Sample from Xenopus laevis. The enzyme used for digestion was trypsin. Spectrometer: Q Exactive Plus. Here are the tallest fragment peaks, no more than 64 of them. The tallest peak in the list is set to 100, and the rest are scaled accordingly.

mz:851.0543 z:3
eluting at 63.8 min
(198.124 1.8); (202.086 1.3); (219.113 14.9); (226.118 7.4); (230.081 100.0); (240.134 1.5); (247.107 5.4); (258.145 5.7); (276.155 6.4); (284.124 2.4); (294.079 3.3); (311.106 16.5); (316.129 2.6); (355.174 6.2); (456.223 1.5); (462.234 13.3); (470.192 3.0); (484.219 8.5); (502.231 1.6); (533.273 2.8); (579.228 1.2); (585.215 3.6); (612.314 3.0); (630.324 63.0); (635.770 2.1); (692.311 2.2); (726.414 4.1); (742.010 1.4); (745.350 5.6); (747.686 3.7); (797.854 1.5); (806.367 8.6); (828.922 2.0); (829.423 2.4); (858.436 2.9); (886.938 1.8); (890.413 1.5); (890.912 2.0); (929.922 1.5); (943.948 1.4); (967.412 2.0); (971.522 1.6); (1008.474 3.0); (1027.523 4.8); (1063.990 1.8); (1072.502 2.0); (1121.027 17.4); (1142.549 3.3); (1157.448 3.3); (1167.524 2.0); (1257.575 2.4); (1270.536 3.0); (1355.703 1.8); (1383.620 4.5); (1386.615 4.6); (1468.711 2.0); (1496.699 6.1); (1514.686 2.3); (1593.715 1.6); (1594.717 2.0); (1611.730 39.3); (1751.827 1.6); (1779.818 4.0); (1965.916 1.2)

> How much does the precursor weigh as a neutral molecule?
Applying (m/z − 1.00728) × 3 yields 2550.141 Da.

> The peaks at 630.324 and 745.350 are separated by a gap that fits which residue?
The spacing of 115.026 matches aspartate (D), whose residue mass is 115.027.

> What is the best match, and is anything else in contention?
YM[Oxidation]PQEDDWDRDLLLDPAWEK (confidence 99%)

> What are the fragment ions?
b2-64 247.11, y2-18 258.15, y2 276.16, int. DPA 284.12, b2 311.11, int. PAW 355.17, y3 462.23, int. PAWE 484.22, y4 533.27, int. PQEDD 585.22, y5-18 612.31, y5 630.32, y6 745.35, y18(3+) 747.69, y13(2+) 828.92, y13(2+) 13C 829.42, y7 858.44, y15(2+) 943.95, y8 971.52, y16(2+) 1008.47, y17-17(2+) 1063.99, y17(2+) 1072.50, y18(2+) 1121.03